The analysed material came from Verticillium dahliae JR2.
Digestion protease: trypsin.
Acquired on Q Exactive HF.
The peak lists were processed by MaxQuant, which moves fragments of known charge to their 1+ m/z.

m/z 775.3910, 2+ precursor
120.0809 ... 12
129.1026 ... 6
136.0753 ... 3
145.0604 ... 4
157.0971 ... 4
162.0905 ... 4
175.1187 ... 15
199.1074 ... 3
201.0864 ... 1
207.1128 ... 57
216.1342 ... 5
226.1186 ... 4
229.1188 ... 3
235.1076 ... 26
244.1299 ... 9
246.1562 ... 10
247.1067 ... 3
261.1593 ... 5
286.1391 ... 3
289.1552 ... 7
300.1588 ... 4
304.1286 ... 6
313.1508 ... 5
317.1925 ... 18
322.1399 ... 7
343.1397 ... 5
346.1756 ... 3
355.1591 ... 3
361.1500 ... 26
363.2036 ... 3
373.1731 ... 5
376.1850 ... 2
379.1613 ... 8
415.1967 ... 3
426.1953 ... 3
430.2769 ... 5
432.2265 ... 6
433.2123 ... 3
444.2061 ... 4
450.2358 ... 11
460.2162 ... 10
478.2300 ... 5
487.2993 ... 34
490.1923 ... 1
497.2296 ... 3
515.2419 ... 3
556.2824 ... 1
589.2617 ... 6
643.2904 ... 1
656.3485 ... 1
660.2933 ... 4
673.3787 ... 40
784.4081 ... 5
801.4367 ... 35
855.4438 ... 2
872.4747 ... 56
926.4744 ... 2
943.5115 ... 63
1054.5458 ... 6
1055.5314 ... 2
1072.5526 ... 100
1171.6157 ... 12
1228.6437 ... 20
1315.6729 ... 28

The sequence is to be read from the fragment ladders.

At charge 2+, a precursor m/z of 775.3910 gives a neutral mass of 1548.767 Da.

y ions in order from the C-terminus, measured from water plus a proton (19.018):
y1 175.1187: +156.1009 = R
y2 246.1562: +71.0375 = A
y3 317.1925: +71.0363 = A
y4 430.2769: +113.0844 = L/I
y5 487.2993: +57.0224 = G
y6 673.3787: +186.0794 = W
y7 801.4367: +128.0580 = Q
y8 872.4747: +71.0380 = A
y9 943.5115: +71.0368 = A
y10 1072.5526: +129.0411 = E
y11 1171.6157: +99.0631 = V
y12 1228.6437: +57.0280 = G
y13 1315.6729: +87.0292 = S
Intact peptide (MH+) less the final y ion: 234.10 = possibly A + Y, or F + S, or H + P (order not shown)

b series read N-terminus first; origin at a proton (1.007):
b2 235.1076: +234.1003 = possibly A + Y, or F + S, or H + P (order not shown)
b3 322.1399: +87.0323 = S
b4 379.1613: +57.0214 = G
b5 478.2300: +99.0687 = V

Sequence with mass gaps: {234.1003}SGVEAAQWGLAAR. L stands for leucine or isoleucine, which have the same mass.

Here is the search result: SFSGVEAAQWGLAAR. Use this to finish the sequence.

- SF: calculated 234.100, observed 234.1003
Whole peptide: calculated 1548.768 Da, measured 1548.767.

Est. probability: 99%
Peak identities:
imm(F)	120.0809
internal-GV-CO	129.1026
internal-SG	145.0604
internal-GV	157.0971
y1	175.1187
internal-EA	201.0864
a2	207.1128
internal-SGV-H2O	226.1186
internal-VE	229.1188
b2	235.1076
internal-SGV	244.1299
y2	246.1562
internal-GVE	286.1391
b3-H2O	304.1286
y3	317.1925
b3	322.1399
b4-H2O	361.1500
internal-SGVE	373.1731
b4	379.1613
y4	430.2769
a5	450.2358
b5-H2O	460.2162
b5	478.2300
y5	487.2993
b6-H2O	589.2617
y6-NH3	656.3485
b7-H2O	660.2933
y6	673.3787
y7-NH3	784.4081
y7	801.4367
y8-NH3	855.4438
y8	872.4747
y9	943.5115
y10-H2O	1054.5458
y10-NH3	1055.5314
y10	1072.5526
y11	1171.6157
y12	1228.6437
y13	1315.6729